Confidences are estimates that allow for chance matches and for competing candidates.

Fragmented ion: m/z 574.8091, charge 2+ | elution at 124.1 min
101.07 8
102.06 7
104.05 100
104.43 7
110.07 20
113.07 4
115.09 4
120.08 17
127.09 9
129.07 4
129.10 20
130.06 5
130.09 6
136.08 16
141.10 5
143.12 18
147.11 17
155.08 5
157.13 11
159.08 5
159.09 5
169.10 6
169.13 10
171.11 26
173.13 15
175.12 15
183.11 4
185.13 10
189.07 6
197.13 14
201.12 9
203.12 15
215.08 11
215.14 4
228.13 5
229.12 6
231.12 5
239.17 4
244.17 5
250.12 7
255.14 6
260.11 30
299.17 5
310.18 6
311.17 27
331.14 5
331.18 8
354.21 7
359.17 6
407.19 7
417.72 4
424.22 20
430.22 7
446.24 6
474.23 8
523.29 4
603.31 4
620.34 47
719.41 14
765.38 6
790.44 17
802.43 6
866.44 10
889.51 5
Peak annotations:
147.11  y1
310.18  y2
424.22  y3
523.29  y4
620.34  y5
719.41  y6
790.44  y7
889.51  y8
129.07  b2
260.11  b3
359.17  b4
430.22  b5
129.10  y1-H2O
130.09  y1-NH3
407.19  y3-NH3
603.31  y5-NH3
101.07  a2
331.18  a4
143.12  internal VA-CO
169.13  internal VP-CO
171.11  internal VA
189.07  internal GM
197.13  internal VP
203.12  internal MV-CO
231.12  internal MV
311.17  internal PVN
474.23  internal PVNY
104.05  imm M
136.08  imm Y
Rank 1: AGMVAVPVNYK
Posterior probability: 99%
Molecular formula: C52H85N13O14S
Calculated mass: 1147.6060 Da
Precursor mass error: -2.0 ppm
Share of listed intensity explained: 65%
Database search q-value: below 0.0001
Protein: AMP-binding enzyme (L490_0926, A0ABR4RGJ8)
Location: 79-89
Taxon: Bordetella bronchiseptica

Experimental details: Derived from Bordetella bronchiseptica. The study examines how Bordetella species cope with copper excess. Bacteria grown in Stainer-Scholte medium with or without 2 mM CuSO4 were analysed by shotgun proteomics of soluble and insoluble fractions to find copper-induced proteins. Recorded for this sample: material: cells; medium: Stainer-Scholte medium. Digestion protease: trypsin. Mass spectrometer used: Q Exactive.